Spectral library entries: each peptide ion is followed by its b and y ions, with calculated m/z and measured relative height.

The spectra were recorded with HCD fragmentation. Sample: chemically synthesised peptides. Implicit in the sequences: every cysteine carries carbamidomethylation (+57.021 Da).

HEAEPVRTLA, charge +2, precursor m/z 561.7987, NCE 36
<pre>
203.139 : 29 = y2
267.109 : 585 = b2
338.146 : 69 = b3
467.188 : 97 = b4
559.356 : 42 = y5
656.409 : 547 = y6
785.452 : 195 = y7
856.489 : 999 = y8
985.531 : 672 = y9
</pre>

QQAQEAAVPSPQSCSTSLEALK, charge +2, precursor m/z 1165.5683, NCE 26
<pre>
257.124 : 19 = b2
328.162 : 38 = b3
456.220 : 13 = b4
585.263 : 15 = b5
656.300 : 21 = b6
727.337 : 98 = b7
826.405 : 241 = b8
1320.646 : 93 = y12
1407.678 : 23 = y13
1504.731 : 999 = y14
1603.800 : 136 = y15
1674.837 : 66 = y16
1745.874 : 43 = y17
</pre>

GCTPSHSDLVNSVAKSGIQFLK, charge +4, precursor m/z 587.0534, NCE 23
<pre>
147.113 : 19 = y1
218.059 : 136 = b2
319.107 : 31 = b3
431.250 : 11 = y12^3+
464.273 : 7 = y13^3+
478.201 : 8 = b9^2+
496.300 : 20 = y9^2+
527.735 : 13 = b10^2+
545.835 : 9 = y10^2+
589.351 : 30 = y11^2+
615.007 : 28 = y17^3+
644.018 : 28 = y18^3+
646.372 : 125 = y12^2+
676.369 : 491 = y19^3+
695.906 : 28 = y13^2+
710.051 : 999 = y20^3+
763.395 : 12 = y21^3+
809.962 : 9 = y15^2+
853.478 : 33 = y16^2+
955.394 : 16 = b9
</pre>

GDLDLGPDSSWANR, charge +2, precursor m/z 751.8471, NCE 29
<pre>
173.056 : 38 = b2
175.119 : 27 = y1
286.140 : 141 = b3
289.162 : 37 = y2
360.199 : 67 = y3
401.167 : 345 = b4
466.715 : 110 = y8^2+
495.225 : 63 = y9^2+
514.251 : 105 = b5
546.278 : 54 = y4
551.767 : 27 = y10^2+
571.272 : 71 = b6
609.281 : 6 = y11^2+
633.310 : 67 = y5
720.342 : 159 = y6
835.369 : 44 = y7
932.422 : 609 = y8
989.444 : 999 = y9
1102.528 : 178 = y10
1217.555 : 83 = y11
</pre>

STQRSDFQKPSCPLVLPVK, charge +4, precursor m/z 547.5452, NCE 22
<pre>
147.113 : 31 = y1
189.087 : 74 = b2
228.663 : 21 = y4^2+
278.197 : 16 = y5^2+
338.156 : 19 = b6^2+
343.234 : 185 = y3
383.265 : 440 = y7^2+
411.691 : 21 = b7^2+
456.318 : 301 = y4
474.886 : 259 = b12^3+
475.720 : 24 = b8^2+
504.958 : 25 = y13^3+
507.237 : 135 = b13^3+
539.767 : 22 = b9^2+
543.301 : 418 = y14^3+
544.931 : 111 = b14^3+
555.386 : 719 = y5
560.279 : 17 = b5
577.954 : 92 = b15^3+
615.649 : 24 = b16^3+
624.345 : 38 = y16^3+
631.810 : 40 = b11^2+
648.000 : 20 = b17^3+
667.031 : 320 = y17^3+
668.471 : 67 = y6
675.306 : 40 = b6
683.400 : 27 = y12^2+
700.714 : 30 = y18^3+
711.825 : 999 = b12^2+
765.523 : 226 = y7
816.894 : 222 = b14^2+
822.374 : 23 = b7
866.428 : 71 = b15^2+
950.433 : 56 = b8
</pre>

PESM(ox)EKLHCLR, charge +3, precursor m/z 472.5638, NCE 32
<pre>
175.119 : 202 = y1
227.103 : 357 = b2
288.203 : 98 = y2
293.150 : 328 = y4^2+
314.135 : 70 = b3
349.692 : 103 = y5^2+
413.739 : 128 = y6^2+
416.199 : 28 = b7^2+
448.234 : 513 = y3
461.170 : 41 = b4
478.261 : 102 = y7^2+
484.729 : 39 = b8^2+
551.778 : 117 = y8^2+
564.744 : 10 = b9^2+
585.293 : 999 = y4
590.213 : 52 = b5
595.294 : 793 = y9^2+
621.286 : 8 = b10^2+
659.816 : 560 = y10^2+
698.377 : 578 = y5
718.308 : 44 = b6
826.472 : 166 = y6
955.514 : 134 = y7
</pre>

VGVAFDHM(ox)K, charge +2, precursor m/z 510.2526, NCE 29
<pre>
147.113 : 41 = y1
157.097 : 324 = b2
256.166 : 362 = b3
294.148 : 138 = y2
327.203 : 96 = b4
347.155 : 61 = y5^2+
382.673 : 327 = y6^2+
431.207 : 219 = y3
432.208 : 393 = y7^2+
460.718 : 618 = y8^2+
474.271 : 11 = b5
546.234 : 201 = y4
589.298 : 17 = b6
693.302 : 548 = y5
726.357 : 37 = b7
764.340 : 999 = y6
863.408 : 148 = y7
873.392 : 26 = b8
920.429 : 425 = y8
</pre>

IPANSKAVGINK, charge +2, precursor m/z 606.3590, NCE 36
<pre>
147.113 : 200 = y1
211.144 : 155 = b2
261.156 : 365 = y2
282.181 : 23 = b3
396.224 : 38 = b4
408.751 : 25 = y8^2+
431.261 : 228 = y4
465.772 : 103 = y9^2+
501.291 : 152 = y10^2+
530.330 : 149 = y5
549.817 : 999 = y11^2+
601.367 : 225 = y6
611.351 : 38 = b6
729.462 : 83 = y7
816.494 : 153 = y8
838.478 : 180 = b9
930.537 : 203 = y9
1001.574 : 260 = y10
1098.627 : 101 = y11
</pre>

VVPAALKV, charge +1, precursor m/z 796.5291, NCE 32
<pre>
199.144 : 54 = b2
246.181 : 233 = y2
296.197 : 33 = b3
359.265 : 119 = y3
367.234 : 37 = b4
430.302 : 107 = y4
438.271 : 263 = b5
501.340 : 22 = y5
551.355 : 184 = b6
598.392 : 999 = y6
679.450 : 21 = b7
697.461 : 69 = y7
</pre>

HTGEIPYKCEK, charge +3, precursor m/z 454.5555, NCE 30
<pre>
147.113 : 311 = y1
213.093 : 75 = b4^2+
239.114 : 201 = b2
318.161 : 89 = b6^2+
412.702 : 999 = y6^2+
425.178 : 888 = b4
436.186 : 198 = y3
469.244 : 159 = y7^2+
538.262 : 740 = b5
564.281 : 433 = y4
612.800 : 294 = y10^2+
727.344 : 398 = y5
824.397 : 761 = y6
</pre>

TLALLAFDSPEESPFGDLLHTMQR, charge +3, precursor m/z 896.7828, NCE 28
<pre>
175.119 : 58 = y1
215.139 : 473 = b2
286.176 : 999 = b3
303.178 : 42 = y2
336.666 : 11 = y5^2+
399.260 : 635 = b4
434.218 : 64 = y3
449.750 : 7 = y7^2+
507.263 : 4 = y8^2+
512.344 : 214 = b5
535.266 : 133 = y4
535.774 : 9 = y9^2+
583.381 : 135 = b6
609.308 : 4 = y10^2+
657.835 : 64 = y11^2+
672.325 : 145 = y5
701.351 : 61 = y12^2+
730.450 : 32 = b7
765.872 : 28 = y13^2+
785.409 : 53 = y6
830.393 : 20 = y14^2+
845.477 : 17 = b8
878.920 : 355 = y15^2+
898.493 : 54 = y7
922.436 : 363 = y16^2+
932.509 : 16 = b9
979.949 : 285 = y17^2+
1013.520 : 14 = y8
1053.484 : 448 = y18^2+
1070.541 : 29 = y9
1089.002 : 579 = y19^2+
1145.544 : 281 = y20^2+
1193.585 : 9 = b22^2+
1202.086 : 67 = y21^2+
1217.609 : 9 = y10
1237.605 : 100 = y22^2+
1314.662 : 104 = y11
1401.694 : 49 = y12
1530.737 : 15 = y13
1659.780 : 3 = y14
1756.832 : 11 = y15
</pre>